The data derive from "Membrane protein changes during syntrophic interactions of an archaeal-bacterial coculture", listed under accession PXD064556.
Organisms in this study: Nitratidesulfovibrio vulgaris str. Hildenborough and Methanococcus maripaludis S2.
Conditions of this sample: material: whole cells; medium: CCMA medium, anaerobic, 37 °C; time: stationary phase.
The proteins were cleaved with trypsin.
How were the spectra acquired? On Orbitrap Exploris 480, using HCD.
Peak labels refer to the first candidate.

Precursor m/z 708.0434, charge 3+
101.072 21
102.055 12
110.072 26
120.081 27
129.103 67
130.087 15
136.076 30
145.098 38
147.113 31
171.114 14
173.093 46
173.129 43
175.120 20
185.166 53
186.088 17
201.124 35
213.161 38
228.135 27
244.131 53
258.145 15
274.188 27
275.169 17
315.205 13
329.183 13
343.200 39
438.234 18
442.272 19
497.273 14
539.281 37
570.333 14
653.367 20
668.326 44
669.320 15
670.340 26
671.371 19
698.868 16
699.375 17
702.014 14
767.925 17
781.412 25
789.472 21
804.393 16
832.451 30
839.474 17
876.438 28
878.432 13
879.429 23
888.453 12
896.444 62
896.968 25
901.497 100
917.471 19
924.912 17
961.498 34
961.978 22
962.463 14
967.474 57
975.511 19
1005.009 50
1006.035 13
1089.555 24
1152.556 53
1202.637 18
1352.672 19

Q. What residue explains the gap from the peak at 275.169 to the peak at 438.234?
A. Subtraction gives 163.065, which matches the residue mass of tyrosine (Y) (163.063).

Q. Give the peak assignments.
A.
147.113 → y1 +K
275.169 → y2 +Q
438.234 → y3 +Y
539.281 → y4 +T
668.326 → y5 +E
781.412 → y6 +I
896.444 → y7 +D
967.474 → y8 +A
1152.556 → y10 +GQ
1352.672 → y12 +SL
975.511 → y18^2+
173.093 → b2 +TA
244.131 → b3 +A
343.200 → b4 +V
442.272 → b5 +V
570.333 → b6 +Q
671.371 → b7 +T
129.103 → y1-18
130.087 → y1-17
258.145 → y2-17
878.432 → y7-18
653.367 → b7-18
839.474 → b9-18
145.098 → a2
315.205 → a4
171.114 → internal AV
173.129 → internal TV-28
186.088 → internal GQ
201.124 → internal TV
228.135 → internal VQ
329.183 → internal VQT
101.072 → imm. Q
102.055 → imm. E
136.076 → imm. Y

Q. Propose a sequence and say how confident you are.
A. TAAVVQTVSLGQADIETYQK (secure, 99%)

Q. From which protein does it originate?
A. Uncharacterized protein (DVU_0266, Q72FE8, Nitratidesulfovibrio vulgaris), residues 144 to 163.

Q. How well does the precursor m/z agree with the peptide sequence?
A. Calculation gives m/z 708.0391, hence an error of +6.1 ppm.

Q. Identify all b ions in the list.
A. b2, b3, b4, b5, b6 and b7.

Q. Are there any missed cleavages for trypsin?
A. No site was missed.